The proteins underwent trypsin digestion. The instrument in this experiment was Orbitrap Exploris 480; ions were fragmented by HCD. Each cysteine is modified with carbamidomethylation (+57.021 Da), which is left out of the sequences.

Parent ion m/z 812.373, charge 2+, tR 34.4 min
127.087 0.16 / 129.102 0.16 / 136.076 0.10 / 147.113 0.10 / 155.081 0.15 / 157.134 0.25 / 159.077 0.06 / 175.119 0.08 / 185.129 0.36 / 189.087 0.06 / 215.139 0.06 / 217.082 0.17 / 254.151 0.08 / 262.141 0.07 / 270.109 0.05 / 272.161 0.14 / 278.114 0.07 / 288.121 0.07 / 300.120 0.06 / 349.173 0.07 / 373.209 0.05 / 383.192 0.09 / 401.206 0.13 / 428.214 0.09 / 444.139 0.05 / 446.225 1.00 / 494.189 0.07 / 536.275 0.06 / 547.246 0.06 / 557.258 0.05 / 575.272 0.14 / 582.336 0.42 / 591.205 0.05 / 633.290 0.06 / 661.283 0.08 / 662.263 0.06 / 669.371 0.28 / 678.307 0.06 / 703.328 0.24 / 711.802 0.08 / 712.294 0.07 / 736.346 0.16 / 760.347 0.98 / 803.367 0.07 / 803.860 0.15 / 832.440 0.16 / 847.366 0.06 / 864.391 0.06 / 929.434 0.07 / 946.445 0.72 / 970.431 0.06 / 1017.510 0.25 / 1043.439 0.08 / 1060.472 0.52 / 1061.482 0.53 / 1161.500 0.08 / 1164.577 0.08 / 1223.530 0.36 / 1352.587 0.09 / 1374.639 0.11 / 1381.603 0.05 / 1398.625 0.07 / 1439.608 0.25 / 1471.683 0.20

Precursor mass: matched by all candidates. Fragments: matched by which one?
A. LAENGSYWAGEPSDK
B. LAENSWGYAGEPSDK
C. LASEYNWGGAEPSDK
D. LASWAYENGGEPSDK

C. Ion types: b and y; matched: 9 for A, 9 for B, 17 for C and 10 for D.

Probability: 99%
What each peak is:
* 147.113 = y1
* 262.141 = y2
* 349.173 = y3
* 446.225 = y4
* 575.272 = y5
* 703.328 = y7
* 760.347 = y8
* 946.445 = y9
* 1060.472 = y10
* 1223.530 = y11
* 1352.587 = y12
* 1439.608 = y13
* 185.129 = b2
* 272.161 = b3
* 401.206 = b4
* 678.307 = b6
* 864.391 = b7
* 129.102 = y1-H2O
* 428.214 = y4-H2O
* 557.258 = y5-H2O
* 1043.439 = y10-NH3
* 711.802 = y13-NH3^2+
* 254.151 = b3-H2O
* 383.192 = b4-H2O
* 661.283 = b6-NH3
* 847.366 = b7-NH3
* 1161.500 = b11-NH3
* 157.134 = a2
* 373.209 = a4
* 803.367 = prec-H2O^2+
* 803.860 = prec-NH3^2+
* 159.077 = int(AS)
* 189.087 = int(SE-CO)
* 217.082 = int(SE)
* 270.109 = int(ASE-H2O)
* 278.114 = int(YN)
* 288.121 = int(ASE)
* 300.120 = int(PSD)
* 494.189 = int(SEYN)
* 136.076 = imm. Y
* 1061.482 = y10 M+1